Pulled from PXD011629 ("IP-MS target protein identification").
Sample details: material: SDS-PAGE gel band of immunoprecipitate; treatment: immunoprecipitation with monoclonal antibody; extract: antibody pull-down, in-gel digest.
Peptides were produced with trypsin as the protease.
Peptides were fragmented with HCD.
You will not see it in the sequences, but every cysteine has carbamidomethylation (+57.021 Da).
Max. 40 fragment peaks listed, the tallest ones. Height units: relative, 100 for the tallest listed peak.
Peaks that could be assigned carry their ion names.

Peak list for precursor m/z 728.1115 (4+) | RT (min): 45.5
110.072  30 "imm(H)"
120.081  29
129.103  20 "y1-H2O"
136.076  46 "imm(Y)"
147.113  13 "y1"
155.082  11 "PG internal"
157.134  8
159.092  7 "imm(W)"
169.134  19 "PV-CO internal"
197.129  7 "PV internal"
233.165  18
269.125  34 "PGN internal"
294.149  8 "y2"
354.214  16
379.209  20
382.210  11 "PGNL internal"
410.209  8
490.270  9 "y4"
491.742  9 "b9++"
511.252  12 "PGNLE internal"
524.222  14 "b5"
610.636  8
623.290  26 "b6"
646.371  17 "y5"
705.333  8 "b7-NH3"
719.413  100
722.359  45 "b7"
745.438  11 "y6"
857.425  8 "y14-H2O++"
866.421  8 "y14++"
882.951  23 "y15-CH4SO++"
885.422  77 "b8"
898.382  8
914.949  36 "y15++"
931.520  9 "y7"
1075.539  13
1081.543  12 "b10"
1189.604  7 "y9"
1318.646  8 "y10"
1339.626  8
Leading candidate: NNASHVVYPVPGNLEEEEWVRPVM(+15.99)K, probability 0.99
Calculated mass: 2908.4178 Da | Mass error: -0.3 ppm | Explained intensity: 70% | Bonds covered: 15 of 24 | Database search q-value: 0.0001 | Protein: SWI/SNF complex subunit SMARCC2 (SMARCC2, Q8TAQ2) | Residues: 172-196 | Stretches of unproven order: N1-H5, G12-E15, P22-V23